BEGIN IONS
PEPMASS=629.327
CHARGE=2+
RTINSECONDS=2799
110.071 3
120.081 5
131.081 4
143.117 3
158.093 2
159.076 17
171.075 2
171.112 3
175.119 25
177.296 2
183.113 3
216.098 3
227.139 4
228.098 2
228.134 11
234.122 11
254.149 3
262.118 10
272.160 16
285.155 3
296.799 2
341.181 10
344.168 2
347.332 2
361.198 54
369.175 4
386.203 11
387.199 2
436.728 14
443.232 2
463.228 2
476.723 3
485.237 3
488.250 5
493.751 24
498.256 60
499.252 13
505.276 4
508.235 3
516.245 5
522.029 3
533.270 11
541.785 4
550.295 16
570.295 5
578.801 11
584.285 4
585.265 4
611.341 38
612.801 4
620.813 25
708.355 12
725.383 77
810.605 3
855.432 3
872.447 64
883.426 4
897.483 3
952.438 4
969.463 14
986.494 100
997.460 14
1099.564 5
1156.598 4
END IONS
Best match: TGLNFNLHWR
P(correct): 99%
Modified residues: none
Elemental formula: C58H84N18O14
Intensity explained: 86%
Protein match: Histone PARylation factor 1 (HPF1, Q9NWY4)
Measured neutral mass: 1256.639 Da
What each peak is: 986.494 y7; 725.383 y5; 872.447 y6; 498.256 y3; 361.198 y2; 611.341 y4; 620.813 parent-NH3++; 175.119 y1; 493.751 y7++; 159.076 b2; 272.160 b3; 550.295 y8++; 969.463 y7-NH3; 436.728 y6++; 708.355 y5-NH3; 578.801 y9++; 386.203 b4; 234.122 internal NF-CO; 533.270 b5; 228.134 internal LN; 262.118 internal NF; 120.081 immonium F; 516.245 b5-NH3; 570.295 y9-NH3++; 131.081 a2; 369.175 b4-NH3; 505.276 a5; 1156.598 y9; 855.432 y6-NH3; 485.237 y7-NH3++; 110.071 immonium H; 285.155 internal GLN; 143.117 internal GL-CO; 254.149 b3-H2O; 171.112 internal GL; 344.168 y2-NH3; 158.093 y1-NH3

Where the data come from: The biological material was derived from Homo sapiens. Fragmentation mode: HCD.